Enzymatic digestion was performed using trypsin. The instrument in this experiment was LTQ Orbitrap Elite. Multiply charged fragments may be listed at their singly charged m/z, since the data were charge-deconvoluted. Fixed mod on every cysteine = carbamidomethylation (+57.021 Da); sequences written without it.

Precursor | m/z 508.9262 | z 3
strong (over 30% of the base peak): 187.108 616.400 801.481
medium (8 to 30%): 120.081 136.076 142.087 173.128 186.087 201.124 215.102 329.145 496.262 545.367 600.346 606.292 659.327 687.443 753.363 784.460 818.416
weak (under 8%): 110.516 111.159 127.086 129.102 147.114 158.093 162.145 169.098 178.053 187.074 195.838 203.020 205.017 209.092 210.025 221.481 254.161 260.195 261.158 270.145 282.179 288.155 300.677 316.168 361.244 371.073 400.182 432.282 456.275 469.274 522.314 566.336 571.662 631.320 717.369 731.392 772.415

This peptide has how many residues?
Residue count: 12.

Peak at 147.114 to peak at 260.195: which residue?
The separation is 113.081, consistent with leucine or isoleucine (L/I) at residue mass 113.084.

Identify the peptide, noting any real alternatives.
RPQNYLFGCELK 0.99

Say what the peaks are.
147.114 y1, 260.195 y2, 606.292 y5, 753.363 y6, 254.161 b2, 496.262 b4, 659.327 b5, 772.415 b6, 129.102 y1-H2O, 120.081 Imm-F, 136.076 Imm-Y